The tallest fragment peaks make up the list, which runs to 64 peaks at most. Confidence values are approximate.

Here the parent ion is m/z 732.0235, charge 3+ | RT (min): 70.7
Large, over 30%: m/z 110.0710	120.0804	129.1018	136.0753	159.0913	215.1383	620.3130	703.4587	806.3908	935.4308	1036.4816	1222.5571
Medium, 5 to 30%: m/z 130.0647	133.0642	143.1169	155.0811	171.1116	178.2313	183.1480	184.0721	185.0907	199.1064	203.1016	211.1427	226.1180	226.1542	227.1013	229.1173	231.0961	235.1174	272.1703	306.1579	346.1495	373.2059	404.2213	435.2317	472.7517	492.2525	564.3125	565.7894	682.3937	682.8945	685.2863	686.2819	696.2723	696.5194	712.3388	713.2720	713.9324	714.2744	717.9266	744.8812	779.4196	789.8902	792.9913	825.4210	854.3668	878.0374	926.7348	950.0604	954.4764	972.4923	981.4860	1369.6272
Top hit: HPEKGYLFWTEWGQYPR
ID confidence: near certain, 99%
Elemental formula: C106H140N26O26
Monoisotopic mass: 2193.0432 Da
Precursor mass error: +2.5 ppm
Matched intensity: 56%
Bonds covered: 11 of 16
Protein's organism: Homo sapiens
Observed mass: 2193.049 Da
Order not shown by the fragments: H1-P2, E3-K4, G5-Y6, G13-Q14, P16-R17
Matched peaks: y_8 at 1036.4816, y_6 at 806.3908, y_7 at 935.4308, y_5 at 620.3130, Imm-F at 120.0804, Imm-W at 159.0913, Imm-H at 110.0710, y_9 at 1222.5571, Imm-Y at 136.0753, b_8 at 972.4923, b_8-H2O at 954.4764, b_3-H2O at 346.1495, b_2 at 235.1174, y_10 at 1369.6272, y_3 at 435.2317, internal-TE at 231.0961, b_6 at 712.3388, internal-TE-CO at 203.1016, internal-PE-CO at 199.1064, y_2 at 272.1703, b_7 at 825.4210, internal-PE at 227.1013, b_4 at 492.2525

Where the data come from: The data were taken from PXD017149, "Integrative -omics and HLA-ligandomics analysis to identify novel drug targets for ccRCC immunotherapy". The sample analysed here came from Homo sapiens. Digestion enzyme: none used. MS2 spectra: HCD, acquired on LTQ Orbitrap.